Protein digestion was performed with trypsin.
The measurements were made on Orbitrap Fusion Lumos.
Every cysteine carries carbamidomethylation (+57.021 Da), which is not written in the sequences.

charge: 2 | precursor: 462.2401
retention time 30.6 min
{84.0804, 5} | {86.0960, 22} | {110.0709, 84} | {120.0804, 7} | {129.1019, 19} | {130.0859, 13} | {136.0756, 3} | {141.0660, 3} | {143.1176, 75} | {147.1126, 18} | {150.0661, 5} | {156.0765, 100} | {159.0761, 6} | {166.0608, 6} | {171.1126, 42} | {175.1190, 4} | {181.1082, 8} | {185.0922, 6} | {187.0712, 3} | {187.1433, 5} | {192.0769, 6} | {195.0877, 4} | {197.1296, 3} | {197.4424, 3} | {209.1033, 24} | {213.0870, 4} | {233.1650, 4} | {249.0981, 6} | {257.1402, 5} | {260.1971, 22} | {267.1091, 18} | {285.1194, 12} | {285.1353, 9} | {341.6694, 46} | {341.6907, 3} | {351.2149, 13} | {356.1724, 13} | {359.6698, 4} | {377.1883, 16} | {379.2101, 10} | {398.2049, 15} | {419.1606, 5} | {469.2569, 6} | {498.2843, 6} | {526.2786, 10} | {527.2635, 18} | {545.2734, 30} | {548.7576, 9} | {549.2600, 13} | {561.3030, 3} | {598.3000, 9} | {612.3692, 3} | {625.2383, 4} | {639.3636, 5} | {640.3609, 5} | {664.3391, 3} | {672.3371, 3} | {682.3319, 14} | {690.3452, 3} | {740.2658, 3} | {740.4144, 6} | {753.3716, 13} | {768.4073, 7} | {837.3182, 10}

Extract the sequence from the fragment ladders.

Precursor: m/z 462.2401; charge: 2+; neutral mass: 922.466 Da.

y series from the C-terminal end, starting value H2O + H+ (19.018):
y1 156.0765: +137.0587 = H
y2 285.1194: +129.0429 = E
y3 398.2049: +113.0855 = L/I
y4 545.2734: +147.0685 = F
y5 682.3319: +137.0585 = H
y6 753.3716: +71.0397 = A
From the last y ion to the intact peptide (MH+): 170.10 = a mass that would fit A + V, or G + L/I

Here is the b series, read from the N-terminus and starting from a proton (1.007):
b2 171.1126: +170.1053 = a mass that would fit A + V, or G + L/I
b4 379.2101: +208.0975 = a mass that would fit A + H
b5 526.2786: +147.0685 = F
b6 639.3636: +113.0850 = L/I
b7 768.4073: +129.0437 = E
The whole peptide (MH+ - H2O) lies 137.06 above the last b ion, matching H

What the steps support is [gap 170.1053]AHFLEH; they leave the rest open. Mass does not tell L from I, so L stands for either.

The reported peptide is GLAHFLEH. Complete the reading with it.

The gap of 170.1053 is GL, calculated 170.106.
The peptide's calculated mass is 922.466 Da.

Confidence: confident
What each peak is: y1+ = 156.0765, y2+ = 285.1194, y3+ = 398.2049, y4+ = 545.2734, y5+ = 682.3319, y5++ = 341.6694, y6+ = 753.3716, y6++ = 377.1883, b2+ = 171.1126, b4+ = 379.2101, b5+ = 526.2786, b6+ = 639.3636, b7+ = 768.4073, y2-H2O+ = 267.1091, y4-H2O+ = 527.2635, a2+ = 143.1176, a4+ = 351.2149, a5+ = 498.2843, a7+ = 740.4144, internal-AH-CO = 181.1082, internal-AH = 209.1033, internal-HF-CO = 257.1402, internal-HF = 285.1353, internal-AHF = 356.1724, internal-LAHF = 469.2569, Imm-L/I = 86.0960, Imm-H = 110.0709, Imm-F = 120.0804